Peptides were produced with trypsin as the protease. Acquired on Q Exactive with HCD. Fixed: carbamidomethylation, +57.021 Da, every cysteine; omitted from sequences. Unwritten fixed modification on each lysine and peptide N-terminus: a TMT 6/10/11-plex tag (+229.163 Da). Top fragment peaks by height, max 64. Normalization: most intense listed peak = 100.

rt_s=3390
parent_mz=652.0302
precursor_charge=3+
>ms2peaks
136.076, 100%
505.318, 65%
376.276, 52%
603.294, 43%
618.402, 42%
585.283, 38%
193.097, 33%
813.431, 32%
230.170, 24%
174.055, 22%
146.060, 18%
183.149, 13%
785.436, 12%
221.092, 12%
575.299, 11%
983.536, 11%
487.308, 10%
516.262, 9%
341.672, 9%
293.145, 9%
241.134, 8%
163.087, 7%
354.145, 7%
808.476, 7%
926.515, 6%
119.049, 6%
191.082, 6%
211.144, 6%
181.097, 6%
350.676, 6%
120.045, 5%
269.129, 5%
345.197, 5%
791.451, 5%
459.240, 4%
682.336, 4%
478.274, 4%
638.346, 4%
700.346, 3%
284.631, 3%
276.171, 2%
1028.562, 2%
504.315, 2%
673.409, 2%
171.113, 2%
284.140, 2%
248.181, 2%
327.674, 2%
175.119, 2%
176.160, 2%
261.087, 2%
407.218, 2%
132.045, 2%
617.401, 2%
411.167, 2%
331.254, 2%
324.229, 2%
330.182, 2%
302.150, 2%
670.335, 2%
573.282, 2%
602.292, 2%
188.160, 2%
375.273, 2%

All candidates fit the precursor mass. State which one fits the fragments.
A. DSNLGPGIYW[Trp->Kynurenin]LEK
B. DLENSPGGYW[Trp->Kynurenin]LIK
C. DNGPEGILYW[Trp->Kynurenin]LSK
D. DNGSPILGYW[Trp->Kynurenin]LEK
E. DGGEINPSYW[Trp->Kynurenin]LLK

D, which is DNGSPILGYW[Trp->Kynurenin]LEK. Counting the matched b and y ions gives 7 for A, 2 for B, 4 for C, 13 for D and 3 for E.

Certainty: 0.90
Fragment ions:
136.08 → immonium Y
505.32 → y2+
376.28 → y1+
603.29 → b4+
618.40 → y3+
585.28 → b4-H2O+
193.10 → internal-GY-CO
813.43 → b6+
230.17 → whole tag
183.15 → internal-PI-CO
785.44 → a6+
221.09 → internal-GY
575.30 → a4+
983.54 → b8+
487.31 → y2-H2O+
516.26 → b3+
354.15 → internal-YW[Trp->Kynurenin]
808.48 → y4+
926.52 → b7+
211.14 → internal-PI
345.20 → b1+
791.45 → y4-NH3+
459.24 → b2+
682.34 → b5-H2O+
700.35 → b5+
1028.56 → y6+
171.11 → internal-LG
411.17 → internal-GYW[Trp->Kynurenin]
324.23 → internal-PIL